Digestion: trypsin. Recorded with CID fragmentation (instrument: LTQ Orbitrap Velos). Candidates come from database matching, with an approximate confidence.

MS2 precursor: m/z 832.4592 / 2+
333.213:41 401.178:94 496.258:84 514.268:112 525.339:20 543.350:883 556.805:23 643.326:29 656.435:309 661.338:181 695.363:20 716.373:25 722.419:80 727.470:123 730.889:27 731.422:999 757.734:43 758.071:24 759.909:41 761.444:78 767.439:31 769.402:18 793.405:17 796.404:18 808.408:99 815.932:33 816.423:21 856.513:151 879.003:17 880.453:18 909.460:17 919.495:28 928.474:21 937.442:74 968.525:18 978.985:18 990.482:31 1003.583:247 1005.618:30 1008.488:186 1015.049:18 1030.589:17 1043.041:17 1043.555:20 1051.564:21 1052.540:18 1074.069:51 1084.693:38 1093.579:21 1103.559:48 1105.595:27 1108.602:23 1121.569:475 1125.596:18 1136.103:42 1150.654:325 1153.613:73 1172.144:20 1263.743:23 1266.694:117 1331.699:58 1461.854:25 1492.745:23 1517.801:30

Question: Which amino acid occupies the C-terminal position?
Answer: Lysine, written K.

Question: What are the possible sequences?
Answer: MAPTLFFEALPLSVK
ID confidence: 0.99

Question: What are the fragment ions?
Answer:
- 333.213: y3
- 543.350: y5
- 656.435: y6
- 727.470: y7
- 856.513: y8
- 1003.583: y9
- 1150.654: y10
- 1263.743: y11
- 1461.854: y13
- 731.422: y13^2
- 514.268: b5
- 661.338: b6
- 808.408: b7
- 937.442: b8
- 1008.488: b9
- 1121.569: b10
- 1331.699: b12
- 1517.801: b14
- 525.339: y5-H2O
- 722.419: y13-H2O^2
- 496.258: b5-H2O
- 643.326: b6-H2O
- 990.482: b9-H2O
- 1103.559: b10-H2O
- 1093.579: a10